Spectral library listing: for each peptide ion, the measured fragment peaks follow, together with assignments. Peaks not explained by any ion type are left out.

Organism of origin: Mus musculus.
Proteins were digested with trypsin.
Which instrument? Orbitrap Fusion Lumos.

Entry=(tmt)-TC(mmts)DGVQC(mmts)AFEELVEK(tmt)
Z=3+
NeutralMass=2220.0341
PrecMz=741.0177
Peak m/z, norm. int., annotation
101.0707, 9, imm. Q
102.0548, 9, imm. E
120.0805, 57, imm. F
201.1230, 5, VE-CO internal
215.1384, 5, EL-CO internal
228.1340, 5, VQ internal
229.1177, 4, VE internal
230.1697, 56, whole tag
231.0973, 4, EE-CO internal
241.0813, 8, EE-H2O internal
243.1334, 8, EL internal
249.1227, 6, FE-CO internal
259.0919, 16, EE internal
277.1178, 20, FE internal
331.2169, 4, b_1
376.2751, 100, y_1
406.1601, 8, FEE internal
487.3069, 11, y_2-H2O
505.3174, 95, y_2
586.3749, 4, y_3-H2O
595.2408, 20, b_3
604.3857, 70, y_3
652.2622, 47, b_4
717.4697, 23, y_4
723.3372, 11, a_5
751.3302, 53, b_5
828.5016, 5, y_5-H2O
846.5121, 15, y_5
851.3929, 5, a_6
879.3883, 49, b_6
975.5532, 12, y_6
1028.3849, 19, b_7
1071.4255, 9, a_8
1099.4209, 47, b_8
1122.6199, 4, y_7
1123.6244, 4, y_7 isotope
1246.4891, 7, b_9
1247.4934, 9, b_9 isotope
1504.5763, 6, b_11
Confidence: confident

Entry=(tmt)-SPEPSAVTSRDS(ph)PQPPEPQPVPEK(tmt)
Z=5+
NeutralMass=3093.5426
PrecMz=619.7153
Peak m/z, norm. int., annotation
102.0547, 2, imm. E
169.1331, 14, PV-CO internal
195.1124, 3, PP internal
197.1281, 3, PV internal
198.1232, 3, PQ-CO internal
199.1072, 3, PE-CO internal
209.0917, 2, PE-H2O internal
226.1181, 18, PQ internal
227.1022, 6, PE internal
230.1697, 14, whole tag
289.2069, 2, a_1
301.6888, 14, y_3++
317.2020, 9, b_1
324.1551, 19, PEP internal
376.2751, 22, y_1
421.2076, 2, PPEP internal
422.2385, 1, PQPV internal
452.2132, 2, QPPE internal
487.3069, 1, y_2-H2O
505.3176, 10, y_2
515.3020, 5, a_3
543.2967, 32, b_3
549.2659, 18, PQPPE internal
584.3588, 2, y_3-H2O
602.3704, 100, y_3
673.8785, 5, y_10++
678.8521, 2, b_11++
699.3871, 2, a_5
701.4377, 2, y_4
709.3710, 7, b_5-H2O
713.3616, 11, b_12-H3PO4++
727.3818, 6, b_5
761.8900, 2, b_13-H3PO4++
798.4186, 13, b_6
798.4910, 8, y_5
825.9167, 11, b_14-H3PO4++
865.8998, 11, b_14-H2O++
874.9050, 30, b_14++
897.4868, 2, b_7
987.4913, 4, b_17-H3PO4++
1027.9719, 2, b_17-NH3++
1036.4781, 8, b_17++
Confidence: fairly confident

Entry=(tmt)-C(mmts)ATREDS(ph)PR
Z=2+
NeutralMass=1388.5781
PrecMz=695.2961
Peak m/z, norm. int., annotation
175.1186, 5, y_1
230.1697, 6, whole tag
254.1605, 1, y_2-H2O
255.1451, 1, y_2-NH3
272.1713, 21, y_2
341.1928, 8, y_3-H3PO4
379.1677, 1, b_1
439.1689, 2, y_3
450.2037, 1, b_2
456.2198, 2, y_4-H3PO4
476.2141, 5, b_6++
510.7250, 3, b_7-H3PO4++
585.2626, 1, y_5-H3PO4
646.3069, 100, parent-H3PO4++
686.2895, 1, parent-H2O++
686.7833, 1, parent-NH3++
690.3275, 1, b_4-NH3
707.3503, 1, b_4
808.4006, 1, a_5
836.3936, 2, b_5
933.4095, 1, b_6-H2O
934.3945, 3, b_6-NH3
951.4199, 13, b_6
1020.4414, 14, b_7-H3PO4
Confidence: confident

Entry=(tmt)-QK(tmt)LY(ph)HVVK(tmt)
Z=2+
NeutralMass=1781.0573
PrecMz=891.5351
Peak m/z, norm. int., annotation
110.0713, 7, imm. H
230.1700, 91, whole tag
330.2338, 4, a_1
358.2288, 10, b_1
376.2755, 58, y_1
475.3438, 27, y_2
574.4119, 12, y_3
604.8342, 5, b_5++
654.3661, 6, b_6++
687.4929, 4, a_2
703.9017, 7, b_7++
711.4713, 11, y_4
712.9236, 10, y_7++
715.4866, 20, b_2
800.5767, 4, a_3
842.5467, 100, parent-H3PO4++
882.5281, 10, parent-H2O++
954.5017, 8, y_5
1067.5837, 8, y_6
1071.5977, 11, b_4
1180.6625, 5, a_5
1208.6592, 13, b_5
1279.7302, 10, a_6
1307.7262, 17, b_6
1406.7938, 17, b_7
Confidence: confident

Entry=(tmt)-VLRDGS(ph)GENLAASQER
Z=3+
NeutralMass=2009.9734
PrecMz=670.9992
Peak m/z, norm. int., annotation
101.0707, 1, imm. Q
112.0867, 1, imm. R-NH3
175.1185, 10, y_1
230.1698, 12, whole tag
287.1346, 2, y_2-NH3
299.7153, 5, b_3++
301.2439, 2, a_1
329.2384, 2, b_1
357.2288, 46, b_4++
385.7402, 2, b_5++
420.2501, 9, b_6-H3PO4++
432.2194, 1, y_3
442.3222, 2, b_2
448.7606, 2, b_7-H3PO4++
513.2827, 2, b_8-H3PO4++
519.2516, 4, y_4
570.3040, 6, b_9-H3PO4++
581.3964, 1, b_3-NH3
590.2888, 8, y_5
619.2919, 2, b_9++
626.8461, 5, b_10-H3PO4++
638.3392, 100, parent-H3PO4+++
661.3262, 11, y_6
662.3653, 6, b_11-H3PO4++
664.9950, 2, parent-H2O+++
665.3273, 2, parent-NH3+++
697.8821, 3, b_12-H3PO4++
713.4527, 1, b_4
741.4004, 1, b_13-H3PO4++
774.4103, 4, y_7
869.9483, 2, b_15-H3PO4++
870.4381, 2, y_8-H2O
871.4286, 1, y_8-NH3
888.4527, 6, y_8
1017.4957, 2, y_9
1074.5173, 5, y_10
1143.5353, 1, y_11-H3PO4
1200.5599, 19, y_12-H3PO4
1315.5830, 1, y_13-H3PO4
Confidence: confident